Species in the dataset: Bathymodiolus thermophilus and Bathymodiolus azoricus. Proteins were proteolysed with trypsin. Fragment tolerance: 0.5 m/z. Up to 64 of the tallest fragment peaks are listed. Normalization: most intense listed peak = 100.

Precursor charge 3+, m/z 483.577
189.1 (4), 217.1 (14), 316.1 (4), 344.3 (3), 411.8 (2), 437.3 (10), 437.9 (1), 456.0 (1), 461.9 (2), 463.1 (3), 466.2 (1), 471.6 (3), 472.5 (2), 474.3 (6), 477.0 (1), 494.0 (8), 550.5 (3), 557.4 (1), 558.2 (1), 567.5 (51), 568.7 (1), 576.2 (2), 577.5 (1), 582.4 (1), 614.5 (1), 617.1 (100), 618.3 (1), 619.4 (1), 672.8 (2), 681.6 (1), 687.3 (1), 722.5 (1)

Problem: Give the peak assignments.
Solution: {"189.1": "a2+", "217.1": "b2+", "316.1": "b3+", "344.3": "y5++", "411.8": "y9+++", "437.3": "y6++", "463.1": "b4+", "494.0": "y7++", "550.5": "y4+", "567.5": "y8++", "617.1": "y9++"}

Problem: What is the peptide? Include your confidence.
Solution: SEVFIWHPFMR
Certainty: 99%

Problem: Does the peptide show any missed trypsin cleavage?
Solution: It has none.

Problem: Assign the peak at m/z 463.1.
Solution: Peak at m/z 463.1, assigned b4+: the first 4 residues (SEVF), charge 1+.